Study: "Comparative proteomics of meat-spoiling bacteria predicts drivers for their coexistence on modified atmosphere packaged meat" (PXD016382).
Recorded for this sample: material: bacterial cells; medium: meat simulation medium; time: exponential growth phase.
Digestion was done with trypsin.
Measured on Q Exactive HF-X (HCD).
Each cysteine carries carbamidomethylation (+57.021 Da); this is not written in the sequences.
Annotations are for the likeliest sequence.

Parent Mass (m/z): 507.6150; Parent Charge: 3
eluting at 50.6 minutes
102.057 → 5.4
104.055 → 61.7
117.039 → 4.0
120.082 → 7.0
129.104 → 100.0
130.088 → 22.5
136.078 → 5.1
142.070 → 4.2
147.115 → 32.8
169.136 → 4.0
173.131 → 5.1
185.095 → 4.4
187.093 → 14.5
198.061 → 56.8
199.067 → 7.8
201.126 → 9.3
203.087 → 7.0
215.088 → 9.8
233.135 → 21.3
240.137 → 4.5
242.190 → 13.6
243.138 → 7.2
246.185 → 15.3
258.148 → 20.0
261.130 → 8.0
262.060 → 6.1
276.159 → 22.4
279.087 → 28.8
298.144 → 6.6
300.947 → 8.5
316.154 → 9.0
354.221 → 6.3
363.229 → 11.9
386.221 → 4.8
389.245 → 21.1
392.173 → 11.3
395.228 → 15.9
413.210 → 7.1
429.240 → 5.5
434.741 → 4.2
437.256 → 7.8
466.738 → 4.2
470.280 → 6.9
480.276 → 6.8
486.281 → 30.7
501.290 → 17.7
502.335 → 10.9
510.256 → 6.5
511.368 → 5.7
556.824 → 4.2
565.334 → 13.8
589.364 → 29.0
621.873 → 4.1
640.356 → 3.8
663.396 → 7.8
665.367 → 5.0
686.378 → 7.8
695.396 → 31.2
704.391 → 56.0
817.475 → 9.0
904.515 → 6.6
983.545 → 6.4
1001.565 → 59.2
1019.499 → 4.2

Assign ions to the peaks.
ion	m/z
immonium E	102.057
immonium M	104.055
y1-H2O+	129.104
y1-NH3+	130.088
y1+	147.115
int. SI-CO	173.131
int. PS	185.095
int. SI	201.126
b2-CH4SO+	215.088
int. M[Oxidation]I-CO	233.135
int. IK	242.190
int. LE	243.138
y2-H2O+	258.148
int. M[Oxidation]I	261.130
y2+	276.159
b2+	279.087
int. SID-H2O	298.144
int. SID	316.154
y3+	389.245
b3+	392.173
int. PSID	413.210
int. IDSL	429.240
b8++	466.738
precursor-CH4SO+++	486.281
y9++	501.290
y4+	502.335
b9++	510.256
y10-NH3++	556.824
y10++	565.334
y5+	589.364
y11++	621.873
b6-CH4SO+	640.356
y12-CH4SO++	663.396
y6-H2O+	686.378
y12++	695.396
y6+	704.391
y7+	817.475
y8+	904.515
y9-H2O+	983.545
y9+	1001.565
b9+	1019.499

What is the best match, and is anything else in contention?
* MM[Oxidation]IKPSIDSLLEK	0.90
* M[Oxidation]MIKPSIDSLLEK	0.05
Same sequence; the site is what is uncertain.

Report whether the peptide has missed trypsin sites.
None present.

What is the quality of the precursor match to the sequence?
Theory gives m/z 507.6069; the error is then +15.9 ppm.

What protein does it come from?
DNA-directed RNA polymerase subunit omega (rpoZ, A0A291KIU7, Brochothrix thermosphacta), residues 1 to 13.

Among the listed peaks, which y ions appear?
y1, y2, y3, y4, y5, y6, y7, y8, y9, y10, y11 and y12.